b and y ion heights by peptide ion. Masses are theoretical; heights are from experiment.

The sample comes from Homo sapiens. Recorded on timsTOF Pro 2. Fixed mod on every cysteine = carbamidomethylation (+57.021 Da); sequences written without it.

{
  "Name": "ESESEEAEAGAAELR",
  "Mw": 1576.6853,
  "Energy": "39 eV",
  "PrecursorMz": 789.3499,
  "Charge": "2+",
  "mz_array": [559.320,816.421,891.321,417.246,616.341,562.199,962.359,1016.501,488.283,1145.543,346.124,887.458,687.378,1403.581,1361.618,1232.575,1090.417],
  "intensity_array": [100,94,84,80,78,71,65,62,56,54,51,48,40,36,35,34,10],
  "assignment": ["y5+","y8+","b8+","y3+","y6+","b5+","b9+","y10+","y4+","y11+","b3+","y9+","y7+","b14+","y13+","y12+","b11+"]
}

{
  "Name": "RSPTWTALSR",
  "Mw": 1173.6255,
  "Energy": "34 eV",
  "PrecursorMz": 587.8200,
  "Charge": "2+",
  "mz_array": [1018.532,733.399,913.489,446.272,547.320,729.368,800.405,931.500],
  "intensity_array": [100,74,69,63,58,50,36,13],
  "assignment": ["y9+","y6+","b8+","y4+","y5+","b6+","b7+","y8+"]
}

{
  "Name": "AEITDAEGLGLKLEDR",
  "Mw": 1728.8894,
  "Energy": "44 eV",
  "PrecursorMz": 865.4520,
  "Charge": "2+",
  "mz_array": [532.273,1000.579,787.347,201.087,415.219,660.367,830.473,900.431,1315.685,1129.621,419.188,1529.817,1200.658,601.283,290.146,1555.785,530.246,1440.758,1070.536,730.325,1416.733,943.557,773.452],
  "intensity_array": [100,95,84,83,62,62,62,62,62,57,55,44,43,42,41,41,41,40,38,35,35,26,20],
  "assignment": ["y4+","y9+","b8+","b2+","b4+","y5+","y7+","b9+","y12+","y10+","y3+","y14+","y11+","b6+","y2+","b15+","b5+","b14+","b11+","b7+","y13+","y8+","y6+"]
}